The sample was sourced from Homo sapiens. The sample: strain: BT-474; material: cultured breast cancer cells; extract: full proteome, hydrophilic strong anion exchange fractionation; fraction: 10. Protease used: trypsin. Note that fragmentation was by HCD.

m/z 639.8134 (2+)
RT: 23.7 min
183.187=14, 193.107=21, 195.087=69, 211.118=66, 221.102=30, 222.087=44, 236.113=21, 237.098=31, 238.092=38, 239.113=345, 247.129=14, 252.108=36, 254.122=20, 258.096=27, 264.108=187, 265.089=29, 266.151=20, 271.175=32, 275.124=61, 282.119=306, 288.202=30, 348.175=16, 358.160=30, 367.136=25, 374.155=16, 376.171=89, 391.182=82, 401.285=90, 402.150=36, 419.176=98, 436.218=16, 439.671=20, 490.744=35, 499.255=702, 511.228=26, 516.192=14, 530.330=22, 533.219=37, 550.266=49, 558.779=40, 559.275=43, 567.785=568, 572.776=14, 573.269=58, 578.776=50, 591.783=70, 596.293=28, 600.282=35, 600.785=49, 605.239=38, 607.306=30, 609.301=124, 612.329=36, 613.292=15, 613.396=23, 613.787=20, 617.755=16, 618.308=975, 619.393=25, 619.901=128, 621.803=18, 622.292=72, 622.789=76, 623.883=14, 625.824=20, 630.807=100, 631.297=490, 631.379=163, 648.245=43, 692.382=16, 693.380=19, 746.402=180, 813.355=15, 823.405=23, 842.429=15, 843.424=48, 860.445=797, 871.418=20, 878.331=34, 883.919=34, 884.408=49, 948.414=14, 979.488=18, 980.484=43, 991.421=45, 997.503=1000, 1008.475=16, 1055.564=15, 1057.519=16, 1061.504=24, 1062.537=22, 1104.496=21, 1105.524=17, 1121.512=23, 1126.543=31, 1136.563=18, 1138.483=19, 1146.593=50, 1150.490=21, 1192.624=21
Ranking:
* (carb)-THHNDTELIR | confident
Elemental formula: C52H83N19O19 | Precursor error: +0.8 ppm | Protein match: GMP synthase [glutamine-hydrolyzing] (GMPS, P49915) | Protein positions: 390-399 | Species: Homo sapiens | Residues the ladder does not order: none
Peak annotations: y2 at 288.202, y3 at 401.285, y4 at 530.330, y5 at 631.379, y6 at 746.402, y7 at 860.445, y8 at 997.503, y8++ at 499.255, y9++ at 567.785, b2 at 282.119, b3 at 419.176, b4 at 533.219, b5 at 648.245, b7 at 878.331, b7++ at 439.671, b8 at 991.421, b9 at 1104.496, y2-NH3 at 271.175, y7-H2O at 842.429, y7-NH3 at 843.424, y8-H2O at 979.488, y8-NH3 at 980.484, y8-NH3++ at 490.744, y9-H2O++ at 558.779, y9-NH3++ at 559.275, b2-H2O at 264.108, b4-NH3 at 516.192, a2 at 254.122, a3 at 391.182, prec-H2O++ at 630.807, prec-NH3++ at 631.297, int HH-CO at 247.129, int HN at 252.108, int HH at 275.124, int HND at 367.136